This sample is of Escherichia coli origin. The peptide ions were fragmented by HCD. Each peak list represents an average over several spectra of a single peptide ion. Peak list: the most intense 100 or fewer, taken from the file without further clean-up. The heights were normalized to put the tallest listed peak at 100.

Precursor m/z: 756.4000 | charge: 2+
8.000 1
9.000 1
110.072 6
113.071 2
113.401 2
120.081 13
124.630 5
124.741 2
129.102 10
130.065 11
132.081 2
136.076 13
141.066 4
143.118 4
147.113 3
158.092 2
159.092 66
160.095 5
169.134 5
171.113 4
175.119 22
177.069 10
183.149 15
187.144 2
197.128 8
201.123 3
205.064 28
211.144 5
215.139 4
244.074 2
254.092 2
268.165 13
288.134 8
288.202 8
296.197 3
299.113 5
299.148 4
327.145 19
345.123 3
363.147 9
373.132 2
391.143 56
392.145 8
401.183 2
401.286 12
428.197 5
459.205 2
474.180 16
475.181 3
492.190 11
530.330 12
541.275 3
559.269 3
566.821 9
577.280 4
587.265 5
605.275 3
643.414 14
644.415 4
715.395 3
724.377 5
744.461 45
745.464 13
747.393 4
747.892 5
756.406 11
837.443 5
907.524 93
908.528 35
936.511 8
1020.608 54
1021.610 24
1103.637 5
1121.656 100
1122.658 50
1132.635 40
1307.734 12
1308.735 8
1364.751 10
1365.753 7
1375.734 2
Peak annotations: 175.12 y1 +R; 288.20 y2 +L; 401.29 y3 +L; 530.33 y4 +E; 643.41 y5 +L; 744.46 y6 +T; 907.52 y7 +Y; 1020.61 y8 +L; 1121.66 y9 +T; 1307.73 y10 +W; 1364.75 y11 +G; 205.06 b2 +M[Oxidation]G; 391.14 b3 +W; 492.19 b4 +T; 605.28 b5 +L; 158.09 y1-NH3; 1103.64 y9-H2O; 141.07 b2-CH4SO; 327.15 b3-CH4SO; 373.13 b3-H2O; 428.20 b4-CH4SO; 474.18 b4-H2O; 541.28 b5-CH4SO; 587.27 b5-H2O; 177.07 a2; 363.15 a3; 577.28 a5; 747.39 precursor-H2O²⁺; 747.89 precursor-NH3²⁺; 756.41 precursor²⁺; 187.14 int. TL-CO; 197.13 int. TL-H2O; 215.14 int. TL; 288.13 int. WT; 136.08 imm. Y; 159.09 imm. W; 160.10 imm. W 13C; 392.15 b3 13C; 475.18 b4-H2O 13C; 644.42 y5 13C; 745.46 y6 13C; 908.53 y7 13C; 1021.61 y8 13C; 1122.66 y9 13C; 1308.74 y10 13C; 1365.75 y11 13C
First choice: M[Oxidation]GWTLYTLELLR, secure, 99%
Modified residues: oxidation on M1 | Formula: C70H110N16O19S | Theoretical neutral mass: 1510.7854 Da | Bonds covered: 11 of 11 | Source protein: Anaerobic glycerol-3-phosphate dehydrogenase subunit C (glpC, P0A996) | Protein's organism: Escherichia coli